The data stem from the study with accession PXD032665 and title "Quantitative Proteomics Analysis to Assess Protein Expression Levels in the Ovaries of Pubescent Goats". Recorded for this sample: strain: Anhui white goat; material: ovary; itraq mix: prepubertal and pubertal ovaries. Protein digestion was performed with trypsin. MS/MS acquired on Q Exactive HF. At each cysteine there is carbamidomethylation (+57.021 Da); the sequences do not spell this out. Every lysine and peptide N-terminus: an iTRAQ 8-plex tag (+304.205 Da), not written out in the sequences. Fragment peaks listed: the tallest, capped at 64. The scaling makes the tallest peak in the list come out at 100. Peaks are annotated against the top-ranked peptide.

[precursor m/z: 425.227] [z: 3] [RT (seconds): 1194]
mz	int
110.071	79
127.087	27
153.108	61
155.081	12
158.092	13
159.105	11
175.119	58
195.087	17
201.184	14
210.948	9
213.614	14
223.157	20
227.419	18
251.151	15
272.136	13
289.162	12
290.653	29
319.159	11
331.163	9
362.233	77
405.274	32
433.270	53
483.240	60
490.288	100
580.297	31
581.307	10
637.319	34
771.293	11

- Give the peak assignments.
  175.12 is y1 +R; 289.16 is y2 +N; 213.61 is y3(2+) +H; 483.24 is y4 +G; 580.30 is y5 +P; 290.65 is y5(2+); 637.32 is y6 +G; 319.16 is y6(2+); 362.23 is b1 +G; 433.27 is b2 +A; 490.29 is b3 +G; 158.09 is y1-NH3; 272.14 is y2-NH3; 405.27 is a2; 127.09 is internal GP-CO; 155.08 is internal GP; 195.09 is internal GH; 110.07 is immonium H

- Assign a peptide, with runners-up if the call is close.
  GAGFGPGHNR (0.99)

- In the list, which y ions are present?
  y1, y2, y3, y4, y5 and y6.

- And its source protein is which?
  OCIA domain containing 2 (OCIAD2, A0A8C2NUU5), residues 138 to 147.